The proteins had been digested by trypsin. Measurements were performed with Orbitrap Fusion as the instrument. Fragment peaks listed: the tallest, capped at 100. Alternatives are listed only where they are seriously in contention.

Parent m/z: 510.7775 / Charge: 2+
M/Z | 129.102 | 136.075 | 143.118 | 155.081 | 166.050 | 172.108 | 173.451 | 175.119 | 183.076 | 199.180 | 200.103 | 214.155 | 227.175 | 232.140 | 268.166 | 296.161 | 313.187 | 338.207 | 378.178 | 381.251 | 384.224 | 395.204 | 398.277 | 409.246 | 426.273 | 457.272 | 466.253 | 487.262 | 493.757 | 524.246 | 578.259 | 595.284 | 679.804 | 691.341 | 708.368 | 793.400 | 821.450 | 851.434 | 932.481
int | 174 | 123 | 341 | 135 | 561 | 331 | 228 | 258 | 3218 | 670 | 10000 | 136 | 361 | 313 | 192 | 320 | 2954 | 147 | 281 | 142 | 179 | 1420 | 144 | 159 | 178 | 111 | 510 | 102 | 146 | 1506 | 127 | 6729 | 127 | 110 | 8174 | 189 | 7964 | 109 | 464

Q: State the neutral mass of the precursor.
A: Subtract 1.00728 from the m/z and multiply the result by 2: 1019.540 Da.

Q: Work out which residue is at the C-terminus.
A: Residue: arginine (R).

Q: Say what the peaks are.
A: 175.119 (y(1) +R), 232.140 (y(2) +G), 395.204 (y(3) +Y), 524.246 (y(4) +E), 595.284 (y(5) +A), 708.368 (y(6) +I), 821.450 (y(7) +I), 200.103 (b(2) +AQ), 313.187 (b(3) +I), 426.273 (b(4) +I), 378.178 (y(3)-NH3), 578.259 (y(5)-NH3), 691.341 (y(6)-NH3), 932.481 (y(8)-NH3), 466.253 (y(8)-H2O(2+)), 183.076 (b(2)-NH3), 296.161 (b(3)-NH3), 409.246 (b(4)-NH3), 172.108 (a(2)), 398.277 (a(4)), 199.180 (int. II-CO), 227.175 (int. II), 136.075 (Y immonium)

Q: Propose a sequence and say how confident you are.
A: AQIIAEYGR (prob. 99%)